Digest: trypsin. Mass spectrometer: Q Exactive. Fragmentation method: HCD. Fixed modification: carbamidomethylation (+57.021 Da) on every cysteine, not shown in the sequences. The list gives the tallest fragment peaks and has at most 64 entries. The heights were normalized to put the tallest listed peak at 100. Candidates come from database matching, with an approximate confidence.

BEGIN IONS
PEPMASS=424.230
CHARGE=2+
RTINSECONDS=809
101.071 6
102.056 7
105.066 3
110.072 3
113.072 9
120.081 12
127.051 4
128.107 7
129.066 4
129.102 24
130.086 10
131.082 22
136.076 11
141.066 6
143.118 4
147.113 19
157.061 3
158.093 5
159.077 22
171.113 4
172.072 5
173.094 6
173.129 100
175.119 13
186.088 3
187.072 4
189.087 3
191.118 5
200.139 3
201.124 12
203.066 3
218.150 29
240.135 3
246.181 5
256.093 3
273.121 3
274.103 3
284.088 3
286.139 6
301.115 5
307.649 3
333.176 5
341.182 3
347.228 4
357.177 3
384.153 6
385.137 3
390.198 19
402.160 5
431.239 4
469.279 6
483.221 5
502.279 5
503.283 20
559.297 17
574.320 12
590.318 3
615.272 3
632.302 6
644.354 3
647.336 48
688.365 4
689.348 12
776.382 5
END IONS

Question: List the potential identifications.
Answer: SIGNETVK
Match confidence: 0.98

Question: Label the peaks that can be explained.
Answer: y1 +K at 147.113; y2 +V at 246.181; y3 +T at 347.228; y5 +NE at 590.318; y6 +G at 647.336; b2 +SI at 201.124; y1-H2O at 129.102; y1-NH3 at 130.086; b3-H2O at 240.135; b5-H2O at 483.221; a2 at 173.129; int. GNE at 301.115; int. GNET at 402.160; imm(E) at 102.056

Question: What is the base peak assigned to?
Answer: You are looking at a2 at m/z 173.129, which corresponds to the first 2 residues (SI), charge 1+, minus CO.